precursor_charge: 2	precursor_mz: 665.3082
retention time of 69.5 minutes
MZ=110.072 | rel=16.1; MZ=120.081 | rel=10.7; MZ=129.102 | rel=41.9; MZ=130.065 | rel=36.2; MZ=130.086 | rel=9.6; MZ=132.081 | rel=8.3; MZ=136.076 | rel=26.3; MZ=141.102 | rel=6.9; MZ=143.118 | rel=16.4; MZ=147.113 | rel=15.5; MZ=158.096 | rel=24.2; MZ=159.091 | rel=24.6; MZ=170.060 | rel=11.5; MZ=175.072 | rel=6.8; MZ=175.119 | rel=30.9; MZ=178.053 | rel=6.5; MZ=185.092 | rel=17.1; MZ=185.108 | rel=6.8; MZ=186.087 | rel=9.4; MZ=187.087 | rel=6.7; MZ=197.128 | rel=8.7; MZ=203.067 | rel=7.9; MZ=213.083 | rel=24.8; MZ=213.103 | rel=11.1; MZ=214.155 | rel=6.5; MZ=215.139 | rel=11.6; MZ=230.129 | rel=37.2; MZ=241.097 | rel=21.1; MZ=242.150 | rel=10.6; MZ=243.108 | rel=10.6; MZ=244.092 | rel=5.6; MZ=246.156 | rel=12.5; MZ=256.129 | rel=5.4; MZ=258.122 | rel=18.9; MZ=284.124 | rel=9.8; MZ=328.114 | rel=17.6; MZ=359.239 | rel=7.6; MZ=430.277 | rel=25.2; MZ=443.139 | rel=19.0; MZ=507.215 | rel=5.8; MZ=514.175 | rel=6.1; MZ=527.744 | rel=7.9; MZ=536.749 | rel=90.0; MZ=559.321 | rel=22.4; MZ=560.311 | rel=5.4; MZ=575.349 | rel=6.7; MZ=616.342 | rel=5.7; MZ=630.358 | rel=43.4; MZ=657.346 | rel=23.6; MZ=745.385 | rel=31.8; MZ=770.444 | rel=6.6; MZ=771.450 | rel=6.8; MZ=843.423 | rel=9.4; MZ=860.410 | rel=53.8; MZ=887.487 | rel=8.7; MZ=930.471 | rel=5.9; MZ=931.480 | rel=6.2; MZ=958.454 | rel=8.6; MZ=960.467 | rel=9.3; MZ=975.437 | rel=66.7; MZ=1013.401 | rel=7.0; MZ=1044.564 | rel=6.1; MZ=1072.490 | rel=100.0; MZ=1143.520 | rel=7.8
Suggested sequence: WAPDDDAEALAR
Est. probability: 0.50
Competing matches: WAPDDDAEAIAR (0.50)
Leucine and isoleucine cannot be told apart here.
Measured neutral mass: 1328.602 Da
Identified fragments (first sequence): 175.12 is y1 +R; 246.16 is y2 +A; 359.24 is y3 +L; 430.28 is y4 +A; 559.32 is y5 +E; 630.36 is y6 +A; 745.39 is y7 +D; 860.41 is y8 +D; 975.44 is y9 +D; 1072.49 is y10 +P; 536.75 is y10++; 1143.52 is y11 +A; 258.12 is b2 +WA; 527.74 is y10-H2O++; 230.13 is a2; 284.12 is APD internal; 328.11 is PDD internal; 443.14 is PDDD internal; 514.18 is PDDDA internal; 159.09 is immonium W

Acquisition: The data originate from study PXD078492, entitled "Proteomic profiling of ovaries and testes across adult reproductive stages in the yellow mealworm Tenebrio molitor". Sample: Tenebrio molitor. The study profiles the proteomes of adult yellow mealworm gonads to follow reproductive ageing. Ovaries and testes were taken from one eclosion cohort at 1, 20 and 50 days after eclosion: newly emerged adults, peak oviposition and post-peak. Experimental condition: material: ovary; time: 1 days post-eclosion. Digested with trypsin. Spectra were recorded on Q Exactive HF using HCD fragmentation.